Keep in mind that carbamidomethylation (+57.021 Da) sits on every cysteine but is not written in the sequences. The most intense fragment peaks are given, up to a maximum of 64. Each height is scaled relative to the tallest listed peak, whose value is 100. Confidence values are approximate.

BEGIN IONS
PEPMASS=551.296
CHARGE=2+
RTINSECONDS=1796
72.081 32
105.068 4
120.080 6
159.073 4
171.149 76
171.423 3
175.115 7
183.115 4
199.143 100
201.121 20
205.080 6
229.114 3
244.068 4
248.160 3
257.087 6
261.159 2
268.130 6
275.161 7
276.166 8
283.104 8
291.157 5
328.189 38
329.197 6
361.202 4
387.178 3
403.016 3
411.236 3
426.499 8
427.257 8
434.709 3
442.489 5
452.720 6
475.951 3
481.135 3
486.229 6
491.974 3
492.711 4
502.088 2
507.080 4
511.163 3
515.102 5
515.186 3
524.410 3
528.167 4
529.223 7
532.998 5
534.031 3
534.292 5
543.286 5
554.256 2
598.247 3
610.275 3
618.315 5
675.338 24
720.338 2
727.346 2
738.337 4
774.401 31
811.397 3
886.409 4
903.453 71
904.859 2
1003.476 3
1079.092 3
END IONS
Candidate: VVEVGENVTR (very strong, 99%)
Formula: C46H80N14O17 | Theoretical neutral mass: 1100.5826 Da | Explained intensity: 65% | Cleavages seen: 5 of 9 | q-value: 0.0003 | From protein: Alcohol dehydrogenase (adh, I3R907)
Assignments:
276.166	y(2) +TR
618.315	y(5) +ENV
675.338	y(6) +G
774.401	y(7) +V
903.453	y(8) +E
199.143	b(2) +VV
328.189	b(3) +E
427.257	b(4) +V
171.149	a(2)
201.121	internal VT
72.081	V immonium

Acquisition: Sample organism: Haloferax mediterranei ATCC 33500. Experimental condition: strain: R-4 (ATCC 33500); material: membrane fraction (detergent micelles); genotype: wild type; treatment: anaerobic with 50 mM nitrate (denitrifying); time: 6 days anaerobic incubation; medium: 20% salt water with 0.5% yeast extract; extract: Triton X-100 solubilised membrane proteins; method: reversed-phase peptide LC, positive ESI QTOF, Auto MS/MS. Protease used: trypsin. Fragmentation technique: CID.